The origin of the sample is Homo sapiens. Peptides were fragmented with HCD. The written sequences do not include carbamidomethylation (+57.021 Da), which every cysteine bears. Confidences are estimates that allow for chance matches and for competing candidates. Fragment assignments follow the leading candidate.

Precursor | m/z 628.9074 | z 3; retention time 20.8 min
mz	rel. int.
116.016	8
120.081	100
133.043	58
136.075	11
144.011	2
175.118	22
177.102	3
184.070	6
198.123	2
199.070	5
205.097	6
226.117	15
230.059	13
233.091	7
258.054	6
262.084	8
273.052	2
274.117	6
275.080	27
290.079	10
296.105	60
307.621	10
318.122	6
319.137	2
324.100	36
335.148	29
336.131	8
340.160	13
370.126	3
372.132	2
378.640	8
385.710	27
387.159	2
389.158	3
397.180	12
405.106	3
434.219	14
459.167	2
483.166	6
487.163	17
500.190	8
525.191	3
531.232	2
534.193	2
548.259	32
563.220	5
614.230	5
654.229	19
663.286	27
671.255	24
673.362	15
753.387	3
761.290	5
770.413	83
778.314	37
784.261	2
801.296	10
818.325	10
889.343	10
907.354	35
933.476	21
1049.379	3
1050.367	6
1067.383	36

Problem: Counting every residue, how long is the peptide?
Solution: The peptide has 15 residues.

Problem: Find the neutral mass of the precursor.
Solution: By the relation M = (m/z − 1.00728) × 3, M is 1883.700 Da.

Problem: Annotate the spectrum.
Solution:
* 175.118 = y(1)
* 335.148 = y(2)
* 434.219 = y(3)
* 548.259 = y(4)
* 663.286 = y(5)
* 778.314 = y(6)
* 907.354 = y(7)
* 1067.383 = y(8)
* 534.193 = y(8)(2+)
* 275.080 = b(2)
* 372.132 = b(3)
* 500.190 = b(4)
* 614.230 = b(5)
* 671.255 = b(6)
* 818.325 = b(7)
* 318.122 = y(2)-17
* 531.232 = y(4)-17
* 761.290 = y(6)-17
* 889.343 = y(7)-18
* 1049.379 = y(8)-18
* 1050.367 = y(8)-17
* 525.191 = y(8)-18(2+)
* 258.054 = b(2)-17
* 483.166 = b(4)-17
* 654.229 = b(6)-17
* 801.296 = b(7)-17
* 133.043 = a(1)
* 177.102 = int. GF-28
* 198.123 = int. PQ-28
* 205.097 = int. GF
* 226.117 = int. PQ
* 262.084 = int. CE-28
* 290.079 = int. CE
* 319.137 = int. NGF
* 340.160 = int. NPQ
* 397.180 = int. PQNG
* 405.106 = int. CED
* 120.081 = imm(F)

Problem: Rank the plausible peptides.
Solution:
#1 CNPQNGFCEDDNVCR (0.99)

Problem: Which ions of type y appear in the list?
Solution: y1, y2, y3, y4, y5, y6, y7 and y8.

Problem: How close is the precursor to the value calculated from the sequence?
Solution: m/z (calc) = 628.9068; error = +1.0 ppm.

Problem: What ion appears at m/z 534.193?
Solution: m/z 534.193 is identified as y(8)(2+), representing the last 8 residues (CEDDNVCR), charge 2+.

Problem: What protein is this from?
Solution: Protein delta homolog 1 (DLK1, P80370), residues 30 to 44.